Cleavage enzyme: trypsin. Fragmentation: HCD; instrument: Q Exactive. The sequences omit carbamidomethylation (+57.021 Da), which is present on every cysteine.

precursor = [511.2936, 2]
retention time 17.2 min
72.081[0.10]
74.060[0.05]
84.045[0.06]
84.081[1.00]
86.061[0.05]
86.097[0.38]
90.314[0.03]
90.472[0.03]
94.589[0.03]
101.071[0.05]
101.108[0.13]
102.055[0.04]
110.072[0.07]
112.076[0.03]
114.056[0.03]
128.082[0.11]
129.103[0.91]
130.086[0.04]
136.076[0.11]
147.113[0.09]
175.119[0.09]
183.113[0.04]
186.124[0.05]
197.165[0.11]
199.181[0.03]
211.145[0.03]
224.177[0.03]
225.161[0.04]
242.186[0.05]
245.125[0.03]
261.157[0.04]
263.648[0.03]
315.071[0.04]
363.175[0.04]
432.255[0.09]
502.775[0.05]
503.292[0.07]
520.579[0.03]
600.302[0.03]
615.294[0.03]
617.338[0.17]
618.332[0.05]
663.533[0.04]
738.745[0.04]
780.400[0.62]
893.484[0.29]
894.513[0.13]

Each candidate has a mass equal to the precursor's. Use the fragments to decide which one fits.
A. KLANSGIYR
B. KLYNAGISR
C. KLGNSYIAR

The answer is B.

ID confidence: 99%
Annotated peaks:
* 84.081 = imm K-17
* 86.097 = imm L/I
* 101.108 = a1
* 136.076 = imm Y
* 175.119 = y1
* 224.177 = b2-18
* 225.161 = b2-17
* 242.186 = b2
* 245.125 = y2-17
* 432.255 = y4
* 502.775 = p-17(2+)
* 503.292 = y5
* 617.338 = y6
* 780.400 = y7
* 893.484 = y8